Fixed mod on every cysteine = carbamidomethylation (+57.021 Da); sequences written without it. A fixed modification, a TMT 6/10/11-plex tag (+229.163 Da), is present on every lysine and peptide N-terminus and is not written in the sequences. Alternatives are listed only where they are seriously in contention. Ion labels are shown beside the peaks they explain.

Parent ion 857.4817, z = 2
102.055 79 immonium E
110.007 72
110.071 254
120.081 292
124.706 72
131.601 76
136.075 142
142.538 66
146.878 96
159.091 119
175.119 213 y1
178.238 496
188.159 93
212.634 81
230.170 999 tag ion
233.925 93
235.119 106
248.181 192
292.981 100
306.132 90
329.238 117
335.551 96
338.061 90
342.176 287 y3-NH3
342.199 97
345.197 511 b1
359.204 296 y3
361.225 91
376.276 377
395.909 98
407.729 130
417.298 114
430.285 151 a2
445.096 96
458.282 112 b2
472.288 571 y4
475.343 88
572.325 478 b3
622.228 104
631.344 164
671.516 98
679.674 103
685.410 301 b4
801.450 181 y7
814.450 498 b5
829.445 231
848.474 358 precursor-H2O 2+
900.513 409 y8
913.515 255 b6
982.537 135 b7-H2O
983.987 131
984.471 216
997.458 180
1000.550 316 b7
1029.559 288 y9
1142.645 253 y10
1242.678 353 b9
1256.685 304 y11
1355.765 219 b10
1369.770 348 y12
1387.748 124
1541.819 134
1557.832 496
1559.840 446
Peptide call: DLNLEVSIELPSR
How sure: 0.99
PTMs: only the fixed ones | Monoisotopic mass: 1712.9512 Da | Explained intensity: 56% | Bonds covered: 10 of 12 | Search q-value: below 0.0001 | Species: Felis catus

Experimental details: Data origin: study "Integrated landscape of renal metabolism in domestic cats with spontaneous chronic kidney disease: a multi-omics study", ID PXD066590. Species: Felis catus. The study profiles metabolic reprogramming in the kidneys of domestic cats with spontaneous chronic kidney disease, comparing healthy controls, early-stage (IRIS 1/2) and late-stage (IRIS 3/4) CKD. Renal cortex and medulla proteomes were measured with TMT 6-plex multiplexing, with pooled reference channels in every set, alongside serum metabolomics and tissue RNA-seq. Recorded for this sample: material: kidney medulla. Digestion enzyme: trypsin. Spectra from Orbitrap Fusion Lumos.